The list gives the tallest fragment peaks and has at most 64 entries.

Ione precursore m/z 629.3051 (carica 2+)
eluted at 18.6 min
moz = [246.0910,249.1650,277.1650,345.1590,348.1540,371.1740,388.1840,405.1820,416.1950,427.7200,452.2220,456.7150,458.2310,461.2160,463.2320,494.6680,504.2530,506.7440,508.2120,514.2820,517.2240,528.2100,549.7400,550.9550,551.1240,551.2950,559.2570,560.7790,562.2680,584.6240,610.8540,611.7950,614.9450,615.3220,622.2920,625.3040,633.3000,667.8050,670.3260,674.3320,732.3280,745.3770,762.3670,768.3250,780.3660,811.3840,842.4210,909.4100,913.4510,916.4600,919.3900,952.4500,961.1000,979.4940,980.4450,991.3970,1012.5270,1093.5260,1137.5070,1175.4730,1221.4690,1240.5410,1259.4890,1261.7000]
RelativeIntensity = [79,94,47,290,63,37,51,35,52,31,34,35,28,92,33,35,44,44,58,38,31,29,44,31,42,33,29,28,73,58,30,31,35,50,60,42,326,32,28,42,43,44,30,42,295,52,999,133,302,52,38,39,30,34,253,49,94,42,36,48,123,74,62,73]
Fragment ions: {"674.3320": "y(5)", "745.3770": "y(6)", "842.4210": "y(7)", "913.4510": "y(8)", "1012.5270": "y(9)", "246.0910": "b(2)", "345.1590": "b(3)", "416.1950": "b(4)", "371.1740": "internal-C(+57.02)LP"}
Peptide call: MNVAPAC(+57.02)LPER (confidence 0.99)
Molecular formula: C52H88N16O16S2 | Calculated mass: 1256.6006 Da | Error: -3.9 ppm | Share of listed intensity explained: 37% | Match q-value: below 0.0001 | Protein match: Coagulation factor X (F10, P00742) | Residues: 336-346 | Taxon: Homo sapiens
Looks chimeric with: YLAEFATGNDR, charge 2, m/z 628.80; its peaks: y(6) 633.3000, y(7) 780.3660, y(8) 909.4100, y(9) 980.4450, y(10) 1093.5260

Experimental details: The sample analysed here came from Homo sapiens. Leaflet tissue homogenised in T-PER with protease inhibitors, acetone precipitation, urea, DTT/iodoacetamide, trypsin digestion, C18 ZipTip desalting; nanoUHPLC C18 (Bruker Fifteen column), timsTOF Pro DDA-PASEF, positive mode. Proteolytic enzyme: trypsin.